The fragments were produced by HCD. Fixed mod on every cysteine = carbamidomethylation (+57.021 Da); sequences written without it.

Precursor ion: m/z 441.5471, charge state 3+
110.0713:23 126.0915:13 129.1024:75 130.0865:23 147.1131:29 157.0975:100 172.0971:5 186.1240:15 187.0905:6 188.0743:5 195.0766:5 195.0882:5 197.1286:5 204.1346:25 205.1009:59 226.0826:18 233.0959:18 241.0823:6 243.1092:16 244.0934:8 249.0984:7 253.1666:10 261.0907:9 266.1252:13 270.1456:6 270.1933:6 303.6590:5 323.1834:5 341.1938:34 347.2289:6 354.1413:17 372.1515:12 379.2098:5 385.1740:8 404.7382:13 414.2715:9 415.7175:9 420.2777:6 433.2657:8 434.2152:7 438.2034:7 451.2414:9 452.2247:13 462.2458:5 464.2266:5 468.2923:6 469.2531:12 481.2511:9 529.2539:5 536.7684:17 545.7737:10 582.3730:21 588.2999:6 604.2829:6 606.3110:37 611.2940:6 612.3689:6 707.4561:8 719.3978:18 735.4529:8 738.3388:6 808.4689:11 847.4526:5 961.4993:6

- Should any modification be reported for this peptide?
  None to report.

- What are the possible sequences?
  TMENQIHQHGK - 0.99

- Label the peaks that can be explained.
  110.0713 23 immonium H
126.0915 13 ?
129.1024 75 y1-H2O
130.0865 23 y1-NH3
147.1131 29 y1
157.0975 100 ?
172.0971 5 ?
186.1240 15 y2-H2O
187.0905 6 ?
188.0743 5 ?
195.0766 5 ?
195.0882 5 ?
197.1286 5 ?
204.1346 25 y2
205.1009 59 a2
226.0826 18 ?
233.0959 18 b2
241.0823 6 ?
243.1092 16 ?
244.0934 8 ?
249.0984 7 ?
253.1666 10 ?
261.0907 9 ?
266.1252 13 ?
270.1456 6 ?
270.1933 6 ?
303.6590 5 y5²⁺
323.1834 5 y3-H2O
341.1938 34 y3
347.2289 6 ?
354.1413 17 internal-ENQ-H2O
372.1515 12 internal-ENQ
379.2098 5 internal-QIH
385.1740 8 ?
404.7382 13 ?
414.2715 9 ?
415.7175 9 y7-NH3²⁺
420.2777 6 ?
433.2657 8 ?
434.2152 7 ?
438.2034 7 ?
451.2414 9 y4-H2O
452.2247 13 y4-NH3
462.2458 5 ?
464.2266 5 ?
468.2923 6 ?
469.2531 12 y4
481.2511 9 y8²⁺
529.2539 5 ?
536.7684 17 y9-H2O²⁺
545.7737 10 y9²⁺
582.3730 21 ?
588.2999 6 ?
604.2829 6 ?
606.3110 37 y5
611.2940 6 y10²⁺
612.3689 6 ?
707.4561 8 ?
719.3978 18 y6
735.4529 8 ?
738.3388 6 ?
808.4689 11 ?
847.4526 5 y7
961.4993 6 y8

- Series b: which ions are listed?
  b2.

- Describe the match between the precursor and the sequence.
  m/z calculated: 441.5472. Resulting error: -0.2 ppm.